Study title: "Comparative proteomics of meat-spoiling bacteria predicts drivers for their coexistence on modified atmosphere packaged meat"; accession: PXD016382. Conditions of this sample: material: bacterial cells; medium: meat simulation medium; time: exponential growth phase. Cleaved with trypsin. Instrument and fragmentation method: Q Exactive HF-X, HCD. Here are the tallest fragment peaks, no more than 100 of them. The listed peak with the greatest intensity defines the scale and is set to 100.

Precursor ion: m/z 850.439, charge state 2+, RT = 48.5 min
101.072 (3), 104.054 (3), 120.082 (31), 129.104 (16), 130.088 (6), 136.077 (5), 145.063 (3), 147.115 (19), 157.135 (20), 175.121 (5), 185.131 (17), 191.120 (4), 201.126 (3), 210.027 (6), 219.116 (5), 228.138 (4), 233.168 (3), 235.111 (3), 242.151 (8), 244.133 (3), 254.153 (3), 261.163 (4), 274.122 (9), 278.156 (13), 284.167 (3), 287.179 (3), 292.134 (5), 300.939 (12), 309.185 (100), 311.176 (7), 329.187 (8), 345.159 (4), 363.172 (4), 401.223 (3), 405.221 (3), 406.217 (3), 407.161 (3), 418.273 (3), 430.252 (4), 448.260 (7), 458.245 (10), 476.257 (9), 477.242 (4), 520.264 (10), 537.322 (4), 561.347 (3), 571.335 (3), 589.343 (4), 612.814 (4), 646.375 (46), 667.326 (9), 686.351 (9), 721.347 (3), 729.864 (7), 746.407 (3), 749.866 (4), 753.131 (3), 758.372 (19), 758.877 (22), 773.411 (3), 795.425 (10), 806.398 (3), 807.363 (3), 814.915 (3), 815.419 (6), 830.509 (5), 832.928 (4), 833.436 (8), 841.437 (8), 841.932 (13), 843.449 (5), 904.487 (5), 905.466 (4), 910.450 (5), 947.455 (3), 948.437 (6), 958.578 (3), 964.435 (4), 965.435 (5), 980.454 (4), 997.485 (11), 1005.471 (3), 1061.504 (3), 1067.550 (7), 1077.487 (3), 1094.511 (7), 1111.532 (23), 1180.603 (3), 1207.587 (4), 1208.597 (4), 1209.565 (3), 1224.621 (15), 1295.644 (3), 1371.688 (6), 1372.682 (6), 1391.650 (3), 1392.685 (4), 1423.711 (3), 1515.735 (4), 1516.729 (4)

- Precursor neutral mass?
  (m/z − 1.00728) × 2 = 1698.863 Da.

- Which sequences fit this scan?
  ALGSFLNSDKFNQMK
ID confidence: secure

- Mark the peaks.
  147.115 (y1) | 278.156 (y2) | 406.217 (y3) | 520.264 (y4) | 667.326 (y5) | 795.425 (y6) | 910.450 (y7) | 997.485 (y8) | 1111.532 (y9) | 1224.621 (y10) | 612.814 (y10++) | 1371.688 (y11) | 686.351 (y11++) | 729.864 (y12++) | 1515.735 (y13) | 758.372 (y13++) | 814.915 (y14++) | 185.131 (b2) | 242.151 (b3) | 329.187 (b4) | 476.257 (b5) | 589.343 (b6) | 1180.603 (b11) | 129.104 (y1-H2O) | 130.088 (y1-NH3) | 980.454 (y8-NH3) | 1094.511 (y9-NH3) | 1207.587 (y10-NH3) | 721.347 (y12-NH3++) | 749.866 (y13-NH3++) | 806.398 (y14-NH3++) | 311.176 (b4-H2O) | 458.245 (b5-H2O) | 571.335 (b6-H2O) | 157.135 (a2) | 448.260 (a5) | 561.347 (a6) | 841.437 (parent-H2O++) | 841.932 (parent-NH3++) | 145.063 (int(GS)) | 228.138 (int(LN)) | 233.168 (int(FL-CO)) | 235.111 (int(SF)) | 244.133 (int(DK)) | 261.163 (int(FL)) | 274.122 (int(GSF-H2O)) | 292.134 (int(GSF)) | 405.221 (int(LGSF)) | 101.072 (imm. Q) | 104.054 (imm. M) | 120.082 (imm. F) | 758.877 (y13++ isotope) | 815.419 (y14++ isotope) | 1208.597 (y10-NH3 isotope) | 1372.682 (y11 isotope) | 1516.729 (y13 isotope)